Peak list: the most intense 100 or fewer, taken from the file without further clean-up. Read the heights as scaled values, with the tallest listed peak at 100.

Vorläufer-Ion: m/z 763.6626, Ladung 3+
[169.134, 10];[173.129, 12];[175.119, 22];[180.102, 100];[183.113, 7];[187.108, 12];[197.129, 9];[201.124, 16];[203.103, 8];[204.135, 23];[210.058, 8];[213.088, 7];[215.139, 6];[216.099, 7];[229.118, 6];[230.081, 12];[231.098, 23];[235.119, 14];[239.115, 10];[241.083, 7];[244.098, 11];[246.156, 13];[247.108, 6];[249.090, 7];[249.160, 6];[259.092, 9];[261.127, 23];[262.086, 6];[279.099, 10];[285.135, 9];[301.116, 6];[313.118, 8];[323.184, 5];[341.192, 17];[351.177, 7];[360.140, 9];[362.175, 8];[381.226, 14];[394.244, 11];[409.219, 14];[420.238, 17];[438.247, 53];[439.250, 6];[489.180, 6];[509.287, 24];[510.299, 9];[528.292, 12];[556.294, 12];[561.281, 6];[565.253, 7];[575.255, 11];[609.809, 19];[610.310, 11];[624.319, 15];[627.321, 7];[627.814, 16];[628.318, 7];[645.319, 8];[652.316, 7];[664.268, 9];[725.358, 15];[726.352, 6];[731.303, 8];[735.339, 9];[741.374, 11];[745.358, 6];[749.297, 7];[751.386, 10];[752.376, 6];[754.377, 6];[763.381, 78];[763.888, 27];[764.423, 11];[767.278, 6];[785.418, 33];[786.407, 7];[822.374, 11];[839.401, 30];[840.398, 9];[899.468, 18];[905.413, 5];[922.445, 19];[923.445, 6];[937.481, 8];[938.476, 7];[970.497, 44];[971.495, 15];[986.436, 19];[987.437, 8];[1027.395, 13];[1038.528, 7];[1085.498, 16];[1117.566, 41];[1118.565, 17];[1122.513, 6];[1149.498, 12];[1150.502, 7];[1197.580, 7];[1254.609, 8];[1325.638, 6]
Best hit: LM[Oxidation]TEEEYDLYM[Oxidation]NTDAPHGK, secure
Modified residues: oxidation on M2 and oxidation on M11
Elemental formula: C97H145N23O37S2
Calculated mass: 2287.9613 Da
Bonds covered: 12 of 18
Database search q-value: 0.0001
Protein match: Bestrophin homolog 14 (best-14, Q19978)
Location: 152-170
Protein's organism: Caenorhabditis elegans
Assigned peaks: 187.108 = y2-NH3, 197.129 = b2-CH4SO, 204.135 = y2, 261.127 = b2, 323.184 = y3-H2O, 341.192 = y3, 360.140 = TEE internal, 362.175 = b3, 420.238 = y4-H2O, 438.247 = y4, 439.250 = y4 isotope, 489.180 = TEEE internal, 509.287 = y5, 575.255 = y10(2+), 725.358 = y7, 749.297 = b6, 822.374 = y8-NH3, 839.401 = y8, 840.398 = y8 isotope, 922.445 = y9-CH4SO, 923.445 = y9-CH4SO isotope, 986.436 = y9, 987.437 = y9 isotope, 1027.395 = b8, 1085.498 = y10-CH4SO, 1149.498 = y10, 1150.502 = y10 isotope

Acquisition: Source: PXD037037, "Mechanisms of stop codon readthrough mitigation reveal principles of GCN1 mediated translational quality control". Organisms in this study: Caenorhabditis elegans and Homo sapiens. The protein sample was treated with trypsin for digestion. MS/MS on Q Exactive HF, fragmentation by HCD.